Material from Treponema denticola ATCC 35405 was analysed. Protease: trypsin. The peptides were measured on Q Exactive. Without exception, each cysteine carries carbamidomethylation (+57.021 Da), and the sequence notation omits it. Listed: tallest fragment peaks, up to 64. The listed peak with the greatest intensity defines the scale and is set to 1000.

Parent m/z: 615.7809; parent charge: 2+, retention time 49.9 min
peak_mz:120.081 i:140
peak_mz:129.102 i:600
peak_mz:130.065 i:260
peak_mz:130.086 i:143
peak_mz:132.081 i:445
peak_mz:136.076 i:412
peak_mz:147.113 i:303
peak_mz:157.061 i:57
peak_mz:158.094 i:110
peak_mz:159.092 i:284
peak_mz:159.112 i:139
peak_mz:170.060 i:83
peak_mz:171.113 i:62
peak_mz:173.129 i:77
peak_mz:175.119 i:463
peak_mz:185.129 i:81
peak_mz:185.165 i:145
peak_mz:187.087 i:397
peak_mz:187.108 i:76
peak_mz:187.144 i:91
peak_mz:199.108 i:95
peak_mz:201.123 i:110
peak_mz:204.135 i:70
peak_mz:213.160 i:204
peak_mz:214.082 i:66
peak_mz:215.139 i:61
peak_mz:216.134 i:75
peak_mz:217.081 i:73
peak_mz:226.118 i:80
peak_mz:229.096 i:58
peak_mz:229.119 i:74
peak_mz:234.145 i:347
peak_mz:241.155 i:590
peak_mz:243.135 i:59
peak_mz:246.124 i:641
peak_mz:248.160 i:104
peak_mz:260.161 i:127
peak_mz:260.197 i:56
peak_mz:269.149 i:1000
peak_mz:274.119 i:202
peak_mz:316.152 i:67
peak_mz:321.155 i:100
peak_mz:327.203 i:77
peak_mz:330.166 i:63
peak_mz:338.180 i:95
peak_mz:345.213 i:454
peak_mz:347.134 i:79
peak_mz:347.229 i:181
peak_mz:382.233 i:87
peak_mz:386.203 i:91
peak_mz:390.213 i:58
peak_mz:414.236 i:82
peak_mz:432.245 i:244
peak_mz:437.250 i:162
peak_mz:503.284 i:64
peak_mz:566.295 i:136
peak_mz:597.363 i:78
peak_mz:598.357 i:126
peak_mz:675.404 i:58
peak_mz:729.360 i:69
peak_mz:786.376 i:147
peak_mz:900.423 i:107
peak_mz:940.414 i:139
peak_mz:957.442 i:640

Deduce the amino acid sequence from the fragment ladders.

Precursor m/z = 615.7809, charge = 2+, neutral mass = 1229.547 Da.

y-ion ladder, read starting at the C-terminus, from H2O plus a proton (19.018):
y1 175.119: +156.101 = R
y2 338.180: +163.061 = Y
y3 437.250: +99.070 = V
y4 566.295: +129.045 = E
y5 729.360: +163.065 = Y
y6 786.376: +57.016 = G
y7 900.423: +114.047 = N
y8 957.442: +57.019 = G
End of the y ladder to MH+: 273.11 = maybe C(+57.02) + L/I, or S + W; order not shown

Reading, N- to C-terminus: <273.11>GNGYEVYR (unresolved stretches are given as masses).

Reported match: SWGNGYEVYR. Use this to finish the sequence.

Gap 273.11 -> SW (273.111)
The peptide's calculated mass is 1229.547 Da.

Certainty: confident, 99%
Fragment assignments:
| m/z | ion |
|---|---|
| 136.08 | immonium Y |
| 158.09 | y1-NH3 |
| 159.09 | immonium W |
| 175.12 | y1 |
| 246.12 | a2 |
| 274.12 | b2 |
| 321.16 | y2-NH3 |
| 338.18 | y2 |
| 437.25 | y3 |
| 566.30 | y4 |
| 729.36 | y5 |
| 786.38 | y6 |
| 900.42 | y7 |
| 940.41 | y8-NH3 |
| 957.44 | y8 |